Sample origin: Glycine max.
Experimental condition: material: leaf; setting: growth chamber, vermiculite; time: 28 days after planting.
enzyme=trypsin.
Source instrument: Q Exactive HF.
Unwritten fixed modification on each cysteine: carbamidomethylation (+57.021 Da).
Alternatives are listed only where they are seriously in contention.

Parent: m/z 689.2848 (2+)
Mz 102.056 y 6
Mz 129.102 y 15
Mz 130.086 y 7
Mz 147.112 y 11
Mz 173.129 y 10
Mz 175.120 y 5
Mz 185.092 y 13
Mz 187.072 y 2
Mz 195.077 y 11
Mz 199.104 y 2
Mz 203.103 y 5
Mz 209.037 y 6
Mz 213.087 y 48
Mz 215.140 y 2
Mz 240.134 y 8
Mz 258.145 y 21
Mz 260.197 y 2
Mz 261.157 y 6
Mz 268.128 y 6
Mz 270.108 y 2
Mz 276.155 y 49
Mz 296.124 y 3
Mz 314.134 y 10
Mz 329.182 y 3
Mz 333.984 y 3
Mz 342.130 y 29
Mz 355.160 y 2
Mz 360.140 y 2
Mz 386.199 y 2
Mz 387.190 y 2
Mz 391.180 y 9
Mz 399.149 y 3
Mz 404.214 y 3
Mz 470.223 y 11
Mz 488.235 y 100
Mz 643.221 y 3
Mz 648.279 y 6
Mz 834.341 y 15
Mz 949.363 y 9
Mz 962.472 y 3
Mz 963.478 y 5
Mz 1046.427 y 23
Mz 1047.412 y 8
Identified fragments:
mz,ion
147.11,y1+ +K
276.16,y2+ +E
404.21,y3+ +Q
648.28,y5+ +ED
834.34,y7+ +GE
949.36,y8+ +D
1046.43,y9+ +P
129.10,y1-H2O+
130.09,y1-NH3+
258.15,y2-H2O+
386.20,y3-H2O+
387.19,y3-NH3+
213.09,b2-H2O+
314.13,b3-H2O+
102.06,a1+
203.10,a2+
187.07,internal GE
270.11,internal PDG
399.15,internal PDGE
643.22,internal PDGEED
Candidate peptides:
1) ETTPDGEEDQEK 99%
Modifications: none; Elemental formula: C54H84N14O28; Calculated monoisotopic mass: 1376.5579 Da; Backbone bonds with an ion: 7 of 11; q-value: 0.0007; Source protein: Nucleosome assembly protein (LOC100785314, I1LY05); Location: 111-122; Measured neutral mass: 1376.555 Da